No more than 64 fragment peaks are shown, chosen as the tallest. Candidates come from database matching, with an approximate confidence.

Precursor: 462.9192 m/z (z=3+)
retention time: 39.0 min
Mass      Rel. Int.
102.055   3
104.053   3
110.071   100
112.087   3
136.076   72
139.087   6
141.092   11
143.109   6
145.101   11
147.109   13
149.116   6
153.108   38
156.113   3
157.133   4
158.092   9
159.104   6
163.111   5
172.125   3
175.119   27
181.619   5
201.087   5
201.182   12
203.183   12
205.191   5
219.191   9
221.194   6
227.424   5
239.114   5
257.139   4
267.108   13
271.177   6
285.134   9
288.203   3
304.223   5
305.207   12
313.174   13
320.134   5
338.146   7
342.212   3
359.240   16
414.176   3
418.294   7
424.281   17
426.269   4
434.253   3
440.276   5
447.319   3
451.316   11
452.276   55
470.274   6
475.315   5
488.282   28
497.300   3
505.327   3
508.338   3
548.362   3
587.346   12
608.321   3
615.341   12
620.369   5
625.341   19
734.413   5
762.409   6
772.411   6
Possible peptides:
1. [+304.2054]-FYFHEALR (confidence 99%)
Modifications: an iTRAQ 8-plex tag on the N-terminus
Theoretical neutral mass: 1385.7399 Da
Precursor error: -3.0 ppm
Cleavages seen: 7 of 7
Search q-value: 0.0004
Precursor neutral mass: 1385.736 Da
Fragment matches: y1 (175.12), y2 (288.20), y3 (359.24), y4 (488.28), y5 (625.34), y5++ (313.17), y6 (772.41), b1 (452.28), b2 (615.34), b3 (762.41), y1-NH3 (158.09), y2-NH3 (271.18), y3-NH3 (342.21), y4-H2O (470.27), y5-NH3 (608.32), a1 (424.28), a2 (587.35), a3 (734.41), internal EA (201.09), internal HE-CO (239.11), internal FH-CO (257.14), internal HE (267.11), internal FH (285.13), internal HEA-H2O (320.13), internal HEA (338.15), internal FHE (414.18), imm E (102.06), imm H (110.07), imm R-NH3 (112.09), imm Y (136.08)

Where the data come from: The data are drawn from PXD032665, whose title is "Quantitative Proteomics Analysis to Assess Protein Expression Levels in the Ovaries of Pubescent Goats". Material from Capra hircus was analysed. The protease used was trypsin. MS used: Q Exactive HF.